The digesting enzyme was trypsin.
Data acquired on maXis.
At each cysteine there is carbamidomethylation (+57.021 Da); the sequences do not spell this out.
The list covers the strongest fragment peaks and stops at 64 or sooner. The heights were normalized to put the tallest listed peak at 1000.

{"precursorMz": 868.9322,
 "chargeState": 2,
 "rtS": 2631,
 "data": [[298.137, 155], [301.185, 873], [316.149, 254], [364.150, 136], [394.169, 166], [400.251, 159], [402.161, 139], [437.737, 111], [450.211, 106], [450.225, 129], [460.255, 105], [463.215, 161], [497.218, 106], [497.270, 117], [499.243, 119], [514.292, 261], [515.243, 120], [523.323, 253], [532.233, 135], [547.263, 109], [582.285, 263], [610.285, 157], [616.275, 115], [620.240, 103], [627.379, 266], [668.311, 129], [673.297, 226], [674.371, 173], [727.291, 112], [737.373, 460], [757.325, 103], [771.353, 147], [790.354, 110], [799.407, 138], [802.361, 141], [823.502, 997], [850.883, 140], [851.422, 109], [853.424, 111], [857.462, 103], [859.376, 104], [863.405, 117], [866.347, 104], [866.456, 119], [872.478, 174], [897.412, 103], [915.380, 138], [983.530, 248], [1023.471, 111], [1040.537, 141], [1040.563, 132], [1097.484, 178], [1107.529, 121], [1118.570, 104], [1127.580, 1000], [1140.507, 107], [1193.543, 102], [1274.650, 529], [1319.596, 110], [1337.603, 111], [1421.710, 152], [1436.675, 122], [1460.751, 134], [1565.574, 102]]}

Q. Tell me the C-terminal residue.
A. Lysine [K].

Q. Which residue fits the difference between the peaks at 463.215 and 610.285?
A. With a residue mass of 147.068, phenylalanine (F) matches the gap of 147.070.

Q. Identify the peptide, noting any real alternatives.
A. VSEFFSGCPVLNVPGK (0.90)

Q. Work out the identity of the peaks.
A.
b3-H2O 298.137
y3 301.185
b3 316.149
internal SEF 364.150
y4 400.251
b4 463.215
y5-NH3 497.270
y5 514.292
internal PVLNV 523.323
a5 582.285
b5 610.285
y6 627.379
y8 823.502
y9 983.530
y10 1040.563
y11 1127.580
y12 1274.650
b12-H2O 1319.596
b12 1337.603
y13 1421.710
b13 1436.675

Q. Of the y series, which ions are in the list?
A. y3, y4, y5, y6, y8, y9, y10, y11, y12 and y13.

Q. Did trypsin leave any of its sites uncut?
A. No missed sites.